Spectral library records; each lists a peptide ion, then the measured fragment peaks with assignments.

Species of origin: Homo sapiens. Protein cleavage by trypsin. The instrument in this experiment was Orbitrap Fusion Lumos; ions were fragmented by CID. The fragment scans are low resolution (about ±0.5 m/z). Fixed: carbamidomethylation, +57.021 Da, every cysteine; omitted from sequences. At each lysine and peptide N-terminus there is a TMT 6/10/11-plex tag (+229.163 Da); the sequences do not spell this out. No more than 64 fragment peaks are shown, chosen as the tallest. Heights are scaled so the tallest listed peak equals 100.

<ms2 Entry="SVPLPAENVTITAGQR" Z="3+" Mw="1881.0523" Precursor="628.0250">
<mz_values>298.2 303.2 317.2 360.2 361.2 362.3 376.3 397.8 412.2 416.3 431.3 432.3 462.3 511.3 513.3 519.4 532.3 533.3 536.3 544.7 546.3 554.8 568.8 569.4 588.4 589.3 592.5 597.4 598.4 601.6 603.5 605.3 607.2 610.5 611.5 612.2 616.3 619.4 620.4 622.2 645.4 646.3 658.6 667.0 676.0 717.5 726.5 728.4 729.4 733.4 744.5 746.4 747.4 753.0 754.0 761.9 790.5 794.5 845.5 923.5 924.5 959.5 1037.6 1136.7</mz_values>
<intensity_values>4 4 1 23 2 3 2 3 10 12 19 2 7 2 4 29 37 4 2 1 2 5 100 15 1 2 2 2 17 2 2 2 2 22 2 2 12 20 4 2 21 3 3 59 6 8 29 4 3 3 2 72 11 50 1 2 6 5 7 5 2 4 4 1</intensity_values>
<ann>"" "y2" "b1" "y3" "y3 isotope" "" "" "" "" "b2" "y4" "y4 isotope" "" "" "b3" "b8^2+" "y5" "y5 isotope" "" "" "" "" "b9^2+" "" "" "" "" "" "a4" "" "" "" "" "b10-H2O^2+" "" "" "" "b10^2+" "" "" "y6" "y6 isotope" "" "b11-H2O^2+" "b11^2+" "b12-H2O^2+" "b12^2+" "y7-H2O" "" "" "" "y7" "y7 isotope" "b13-H2O^2+" "" "b13^2+" "b14^2+" "b6" "y8" "b7" "b7 isotope" "y9" "b8" "b9"</ann>
</ms2>
Confidence: secure, 99%